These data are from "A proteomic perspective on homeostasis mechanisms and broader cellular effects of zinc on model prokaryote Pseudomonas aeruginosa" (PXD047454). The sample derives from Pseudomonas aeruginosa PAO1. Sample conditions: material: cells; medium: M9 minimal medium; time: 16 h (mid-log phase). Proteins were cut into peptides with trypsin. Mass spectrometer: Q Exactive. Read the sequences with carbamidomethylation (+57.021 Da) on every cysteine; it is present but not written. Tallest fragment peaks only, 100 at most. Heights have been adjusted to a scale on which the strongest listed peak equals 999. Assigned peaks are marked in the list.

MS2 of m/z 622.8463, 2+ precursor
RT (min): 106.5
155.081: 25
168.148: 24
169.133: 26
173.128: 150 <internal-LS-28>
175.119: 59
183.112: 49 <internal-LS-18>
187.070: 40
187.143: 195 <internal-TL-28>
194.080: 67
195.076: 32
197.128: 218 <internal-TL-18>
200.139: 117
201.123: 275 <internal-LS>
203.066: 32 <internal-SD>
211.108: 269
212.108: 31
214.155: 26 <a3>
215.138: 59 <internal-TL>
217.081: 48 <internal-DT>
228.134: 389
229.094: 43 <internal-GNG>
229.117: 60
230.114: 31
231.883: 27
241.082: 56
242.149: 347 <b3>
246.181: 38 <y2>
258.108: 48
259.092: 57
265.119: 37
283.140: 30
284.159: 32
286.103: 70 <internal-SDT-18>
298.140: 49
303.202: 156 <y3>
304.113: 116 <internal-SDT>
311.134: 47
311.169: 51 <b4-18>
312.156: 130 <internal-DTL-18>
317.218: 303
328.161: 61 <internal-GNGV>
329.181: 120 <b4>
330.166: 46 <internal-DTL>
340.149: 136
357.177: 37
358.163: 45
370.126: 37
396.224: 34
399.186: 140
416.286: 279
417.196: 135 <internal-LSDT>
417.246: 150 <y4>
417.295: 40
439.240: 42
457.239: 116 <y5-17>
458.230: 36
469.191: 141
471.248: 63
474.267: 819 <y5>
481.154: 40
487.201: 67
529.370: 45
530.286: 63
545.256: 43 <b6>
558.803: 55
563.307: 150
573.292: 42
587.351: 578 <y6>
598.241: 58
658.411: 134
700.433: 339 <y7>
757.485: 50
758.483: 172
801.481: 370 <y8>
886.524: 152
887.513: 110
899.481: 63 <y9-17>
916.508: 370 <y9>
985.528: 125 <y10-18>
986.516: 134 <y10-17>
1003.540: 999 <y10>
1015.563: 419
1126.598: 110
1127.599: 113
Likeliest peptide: GALSDTLIGNGVK (99%)
Elemental formula: C53H93N15O19
Theoretical neutral mass: 1243.6772 Da
Precursor mass error: +0.7 ppm
Matched intensity: 58%
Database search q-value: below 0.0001
Protein match: UDP-3-O-acylglucosamine N-acyltransferase (lpxD, Q9HXY6)
Residues: 221-233
Species: Pseudomonas aeruginosa
Looks chimeric with: VQEEVEIVGIK (2+), giving b2 228.134, y3 317.218, b3 357.177, y4 416.286, y5 529.370, y6 658.411, y7 757.485, y8 886.524, y9 1015.563